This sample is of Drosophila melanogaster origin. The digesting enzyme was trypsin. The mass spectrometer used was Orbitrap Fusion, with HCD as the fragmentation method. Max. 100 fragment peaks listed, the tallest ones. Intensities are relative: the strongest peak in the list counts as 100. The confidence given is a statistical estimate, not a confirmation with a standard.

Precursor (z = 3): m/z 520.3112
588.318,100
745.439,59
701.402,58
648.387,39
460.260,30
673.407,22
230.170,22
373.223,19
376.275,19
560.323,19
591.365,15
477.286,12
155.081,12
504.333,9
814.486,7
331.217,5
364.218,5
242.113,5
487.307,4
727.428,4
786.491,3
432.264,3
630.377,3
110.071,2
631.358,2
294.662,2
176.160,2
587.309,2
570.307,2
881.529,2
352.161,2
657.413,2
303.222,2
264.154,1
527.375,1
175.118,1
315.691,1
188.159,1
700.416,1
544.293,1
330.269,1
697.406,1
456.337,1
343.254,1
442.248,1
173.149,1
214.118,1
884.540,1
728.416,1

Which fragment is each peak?
ion	m/z
y1 +K[+229.1629]	376.275
y2 +Q	504.333
y3 +S	591.365
y4 +G	648.387
y5 +P	745.439
y5²⁺	373.223
b1 +[+229.1629]-T	331.217
b2 +E	460.260
b3 +Q	588.318
b4 +L	701.402
b5 +I	814.486
y2-NH3	487.307
y4-H2O	630.377
y4-NH3	631.358
y4-H2O²⁺	315.691
y5-H2O	727.428
y5-NH3	728.416
y5-H2O²⁺	364.218
b2-H2O	442.248
b3-H2O	570.307
a1	303.222
a2	432.264
a3	560.323
a4	673.407
a5	786.491
int PG	155.081
int PGS	242.113
intact tag	230.170

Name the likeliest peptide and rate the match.
[+229.1629]-TEQLIPGSQK[+229.1629]
Assignment confidence: 99%